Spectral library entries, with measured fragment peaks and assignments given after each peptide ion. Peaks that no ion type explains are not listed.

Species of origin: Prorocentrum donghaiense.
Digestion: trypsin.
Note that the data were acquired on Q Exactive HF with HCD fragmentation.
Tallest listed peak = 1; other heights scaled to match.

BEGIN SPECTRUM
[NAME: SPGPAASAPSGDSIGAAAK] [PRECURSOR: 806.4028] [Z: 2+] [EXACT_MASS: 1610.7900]
mz | intensity | label
----- | ----- | -----
127.086 | 0.059 | internal-PG-CO
129.102 | 0.270 | y1-H2O
130.086 | 0.107 | y1-NH3
141.101 | 0.065 | internal-PA-CO
147.113 | 0.253 | y1
155.081 | 0.164 | internal-PG
157.097 | 0.381 | a2
169.096 | 0.135 | internal-PA
185.092 | 0.193 | b2
218.149 | 0.196 | y2
224.103 | 0.097 | b3-H2O
226.118 | 0.206 | internal-GPA
240.133 | 0.139 | internal-PAA
242.113 | 0.122 | b3
252.132 | 0.059 | internal-PGP
289.186 | 0.166 | y3
297.155 | 0.091 | internal-GPAA
323.171 | 0.152 | internal-PGPA
327.163 | 0.069 | internal-PAAS
357.138 | 0.116 | internal-PSGD
360.221 | 0.058 | y4
382.205 | 0.057 | a5
392.192 | 0.116 | b5-H2O
394.208 | 0.192 | internal-PGPAA
398.199 | 0.065 | internal-PAASA
410.203 | 0.103 | b5
417.245 | 0.302 | y5
453.245 | 0.075 | a6
463.230 | 0.180 | b6-H2O
481.240 | 0.209 | b6
550.261 | 0.070 | b7-H2O
617.359 | 0.151 | y7
621.299 | 0.127 | b8-H2O
639.307 | 0.148 | b8
789.404 | 0.133 | y9
973.493 | 1.000 | y11
1044.529 | 0.282 | y12
1131.562 | 0.396 | y13
1202.598 | 0.188 | y14
1273.639 | 0.074 | y15
1427.701 | 0.109 | y17
END SPECTRUM
Certainty: near certain

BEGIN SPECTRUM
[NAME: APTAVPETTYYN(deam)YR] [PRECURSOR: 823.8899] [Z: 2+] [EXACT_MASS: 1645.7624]
mz | intensity | label
----- | ----- | -----
136.075 | 0.071 | imm(Y)
141.102 | 0.078 | a2
143.118 | 0.052 | internal-AV-CO
155.081 | 0.022 | internal-TA-H2O
169.097 | 0.082 | b2
171.112 | 0.050 | internal-AV
173.092 | 0.043 | internal-TA
175.119 | 0.106 | y1
181.097 | 0.061 | internal-PT-H2O
199.108 | 0.096 | internal-PT
227.102 | 0.045 | internal-PE
242.149 | 0.050 | a3
252.134 | 0.161 | b3-H2O
254.149 | 0.018 | internal-TAV-H2O
270.144 | 0.247 | b3
272.160 | 0.019 | internal-TAV
313.186 | 0.070 | a4
321.154 | 0.025 | y2-NH3
323.171 | 0.158 | b4-H2O
328.148 | 0.027 | internal-PET
338.181 | 1.000 | y2
341.180 | 0.376 | b4
369.212 | 0.115 | internal-PTAV
412.254 | 0.273 | a5
422.240 | 0.069 | b5-H2O
440.250 | 0.114 | b5
453.208 | 0.052 | y3
981.425 | 0.038 | y7
1207.525 | 0.458 | y9
1306.587 | 0.038 | y10
END SPECTRUM
Certainty: near certain